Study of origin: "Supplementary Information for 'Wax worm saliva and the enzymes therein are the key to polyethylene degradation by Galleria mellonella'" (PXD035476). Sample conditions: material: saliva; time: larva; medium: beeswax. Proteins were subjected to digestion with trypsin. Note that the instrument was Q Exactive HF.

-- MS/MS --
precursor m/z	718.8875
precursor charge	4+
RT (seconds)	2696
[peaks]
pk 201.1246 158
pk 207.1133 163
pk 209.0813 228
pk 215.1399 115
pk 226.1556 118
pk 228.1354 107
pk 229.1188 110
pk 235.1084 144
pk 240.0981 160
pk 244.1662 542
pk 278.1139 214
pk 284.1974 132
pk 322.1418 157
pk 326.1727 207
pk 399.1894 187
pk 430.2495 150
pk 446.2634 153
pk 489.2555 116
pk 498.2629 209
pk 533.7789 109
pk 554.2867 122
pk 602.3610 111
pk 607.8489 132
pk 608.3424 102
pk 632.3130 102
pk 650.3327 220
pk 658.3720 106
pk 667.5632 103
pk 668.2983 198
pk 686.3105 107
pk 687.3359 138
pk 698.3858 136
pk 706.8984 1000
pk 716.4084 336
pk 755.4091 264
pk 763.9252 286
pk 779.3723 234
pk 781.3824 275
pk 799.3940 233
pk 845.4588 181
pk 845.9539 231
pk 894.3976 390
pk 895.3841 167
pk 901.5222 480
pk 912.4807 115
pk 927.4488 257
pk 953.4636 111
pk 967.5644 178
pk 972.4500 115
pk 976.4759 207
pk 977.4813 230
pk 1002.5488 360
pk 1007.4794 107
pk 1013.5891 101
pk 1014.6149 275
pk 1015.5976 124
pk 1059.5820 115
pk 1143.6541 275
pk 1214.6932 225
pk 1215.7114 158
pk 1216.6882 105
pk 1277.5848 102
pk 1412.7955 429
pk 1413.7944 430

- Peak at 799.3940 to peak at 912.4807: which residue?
  The gap amounts to 113.0867; the matching residue is leucine or isoleucine (L/I) at residue mass 113.0841.

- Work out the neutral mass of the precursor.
  2871.521 Da [(m/z − 1.00728) × 4].

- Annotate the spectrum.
  - y5+, 602.3610
- y6+, 716.4084
- y7+, 901.5222
- y8+, 1014.6149
- y9+, 1143.6541
- y10+, 1214.6932
- y10++, 607.8489
- y11++, 658.3720
- y12+, 1412.7955
- y12++, 706.8984
- y13++, 763.9252
- y14++, 845.4588
- b6+, 686.3105
- b7+, 799.3940
- b8+, 912.4807
- y6-H2O+, 698.3858
- y13-NH3++, 755.4091
- b2-H2O+, 240.0981
- b6-H2O+, 668.2983
- b7-H2O+, 781.3824
- b9-H2O++, 498.2629
- b10-H2O++, 533.7789
- IT internal, 215.1399
- QV internal, 228.1354
- YN internal, 278.1139
- PTAE internal, 399.1894
- y14++ 13C, 845.9539
- y12+ 13C, 1413.7944

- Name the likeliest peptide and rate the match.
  {"EQGKNELITAVYNPTAEIK[Carbamidomethyl]NSQVLR": 0.90}

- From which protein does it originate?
  Apolipophorin isoform X1 (LOC113521068, A0A6J1X726), residues 191 to 215.